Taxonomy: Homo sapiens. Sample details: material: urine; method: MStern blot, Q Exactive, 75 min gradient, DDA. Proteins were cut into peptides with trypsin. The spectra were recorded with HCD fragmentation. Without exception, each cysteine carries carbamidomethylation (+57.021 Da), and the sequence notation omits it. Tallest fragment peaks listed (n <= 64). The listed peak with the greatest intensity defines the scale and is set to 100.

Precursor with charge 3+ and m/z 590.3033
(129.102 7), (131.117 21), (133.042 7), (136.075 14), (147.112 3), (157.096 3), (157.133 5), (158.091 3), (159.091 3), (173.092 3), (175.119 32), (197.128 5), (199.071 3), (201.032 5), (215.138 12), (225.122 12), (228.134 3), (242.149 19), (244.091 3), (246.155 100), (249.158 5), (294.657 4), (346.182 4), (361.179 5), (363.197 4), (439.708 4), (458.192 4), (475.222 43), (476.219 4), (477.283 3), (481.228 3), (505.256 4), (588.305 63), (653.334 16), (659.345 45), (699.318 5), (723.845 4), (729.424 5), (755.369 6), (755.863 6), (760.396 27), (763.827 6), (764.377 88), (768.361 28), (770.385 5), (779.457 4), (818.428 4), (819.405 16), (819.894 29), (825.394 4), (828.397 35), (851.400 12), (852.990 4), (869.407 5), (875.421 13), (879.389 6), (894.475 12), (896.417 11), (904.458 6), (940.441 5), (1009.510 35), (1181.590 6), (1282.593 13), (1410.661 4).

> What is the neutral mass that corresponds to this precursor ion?
1767.888 Da = 3 × (m/z − 1.00728).

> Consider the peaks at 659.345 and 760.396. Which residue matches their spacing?
Gap 101.051: threonine (T), residue mass 101.048.

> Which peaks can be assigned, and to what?
m/z 175.119: y(1)
m/z 246.155: y(2)
m/z 361.179: y(3)
m/z 475.222: y(4)
m/z 588.305: y(5)
m/z 294.657: y(5)²⁺
m/z 659.345: y(6)
m/z 760.396: y(7)
m/z 875.421: y(8)
m/z 764.377: y(15)²⁺
m/z 828.397: y(16)²⁺
m/z 242.149: b(2)
m/z 779.457: b(8)
m/z 894.475: b(9)
m/z 1009.510: b(10)
m/z 505.256: b(10)²⁺
m/z 1181.590: b(12)
m/z 158.091: y(1)-NH3
m/z 458.192: y(4)-NH3
m/z 755.369: y(15)-H2O²⁺
m/z 755.863: y(15)-NH3²⁺
m/z 819.405: y(16)-H2O²⁺
m/z 819.894: y(16)-NH3²⁺
m/z 225.122: b(2)-NH3
m/z 173.092: internal-TA
m/z 228.134: internal-LN

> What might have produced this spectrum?
1. IQGPRGLGDDTALNDAR, probability 0.99